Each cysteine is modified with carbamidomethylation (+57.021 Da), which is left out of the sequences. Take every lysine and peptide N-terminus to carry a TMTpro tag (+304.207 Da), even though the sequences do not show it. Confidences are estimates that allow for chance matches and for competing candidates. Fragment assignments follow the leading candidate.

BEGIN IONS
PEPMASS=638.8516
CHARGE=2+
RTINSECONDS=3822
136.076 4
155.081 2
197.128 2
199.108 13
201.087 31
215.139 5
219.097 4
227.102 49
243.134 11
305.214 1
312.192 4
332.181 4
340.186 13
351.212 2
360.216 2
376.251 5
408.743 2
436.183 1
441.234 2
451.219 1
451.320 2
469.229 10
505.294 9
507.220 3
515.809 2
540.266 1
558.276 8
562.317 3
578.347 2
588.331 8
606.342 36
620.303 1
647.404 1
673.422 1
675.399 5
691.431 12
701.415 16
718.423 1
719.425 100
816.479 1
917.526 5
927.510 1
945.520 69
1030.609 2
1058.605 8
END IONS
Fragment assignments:
* 219.097 = y2
* 332.181 = y3
* 558.276 = y5
* 376.251 = b1
* 505.294 = b2
* 606.342 = b3
* 719.425 = b4
* 816.479 = b5
* 945.520 = b6
* 1058.605 = b7
* 201.087 = y2-18
* 540.266 = y5-18
* 588.331 = b3-18
* 701.415 = b4-18
* 927.510 = b6-18
* 578.347 = a3
* 691.431 = a4
* 917.526 = a6
* 1030.609 = a7
* 197.128 = TL-18 internal
* 199.108 = PE-28 internal
* 215.139 = TL internal
* 227.102 = PE internal
* 243.134 = EI internal
* 312.192 = TLP internal
* 340.186 = LPE internal
* 441.234 = ETLP internal
* 469.229 = PEIE internal
* 305.214 = tag ion
Candidate: AETLPEIEA
Chance of being right: 99%
Modifications: only the fixed ones; Elemental formula: C50[13C]7H94N10[15N]2O20; Calculated mass: 1275.6883 Da; Explained intensity: 93%; Protein: Liprin-alpha-3 (Ppfia3, P60469); Location: 368-376; Species: Mus musculus; Precursor neutral mass: 1275.689 Da; Peptide ends: one end was not made by the enzyme

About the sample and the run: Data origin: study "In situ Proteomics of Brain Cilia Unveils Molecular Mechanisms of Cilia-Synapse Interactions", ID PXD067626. Organism of origin: Mus musculus. Recorded for this sample: extract: streptavidin-enriched biotinylated proteins; fraction: fraction 1. The proteins were cleaved with trypsin. Frag. method: HCD.